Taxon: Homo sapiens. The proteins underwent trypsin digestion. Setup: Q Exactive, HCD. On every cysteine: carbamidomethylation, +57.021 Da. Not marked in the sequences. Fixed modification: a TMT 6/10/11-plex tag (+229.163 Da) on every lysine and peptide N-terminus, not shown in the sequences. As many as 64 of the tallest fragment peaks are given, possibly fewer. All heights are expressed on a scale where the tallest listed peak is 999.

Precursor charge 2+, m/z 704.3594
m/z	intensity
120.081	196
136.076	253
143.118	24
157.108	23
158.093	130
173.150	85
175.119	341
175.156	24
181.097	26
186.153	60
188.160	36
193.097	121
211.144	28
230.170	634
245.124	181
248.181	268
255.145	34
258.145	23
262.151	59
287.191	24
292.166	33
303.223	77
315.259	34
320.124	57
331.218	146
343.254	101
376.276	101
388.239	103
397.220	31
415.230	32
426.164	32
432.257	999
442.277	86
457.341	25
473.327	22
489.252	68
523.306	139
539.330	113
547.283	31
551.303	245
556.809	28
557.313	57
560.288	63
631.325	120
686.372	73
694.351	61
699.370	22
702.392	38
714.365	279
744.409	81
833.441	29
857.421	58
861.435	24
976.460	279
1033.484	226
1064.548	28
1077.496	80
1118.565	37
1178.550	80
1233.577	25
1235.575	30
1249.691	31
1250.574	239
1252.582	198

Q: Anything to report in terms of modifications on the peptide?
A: None to report.

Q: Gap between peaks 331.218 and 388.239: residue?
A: The match is glycine (G): gap 57.021, residue mass 57.021.

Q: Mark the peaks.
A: 175.119 [y1 +R], 262.151 [y2 +S], 432.257 [y4 +GI], 547.283 [y5 +D], 694.351 [y6 +F], 857.421 [y7 +Y], 1077.496 [y9 +GY], 331.218 [b1 +T], 388.239 [b2 +G], 551.303 [b3 +Y], 714.365 [b4 +Y], 861.435 [b5 +F], 976.460 [b6 +D], 1033.484 [b7 +G], 157.108 [y1-H2O], 158.093 [y1-NH3], 245.124 [y2-NH3], 415.230 [y4-NH3], 303.223 [a1], 523.306 [a3], 686.372 [a4], 833.441 [a5], 258.145 [int. GIS], 320.124 [int. FDG], 426.164 [int. YFD], 120.081 [imm. F], 136.076 [imm. Y], 230.170 [cleaved tag]

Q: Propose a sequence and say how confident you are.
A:
1. TGYYFDGISR, confident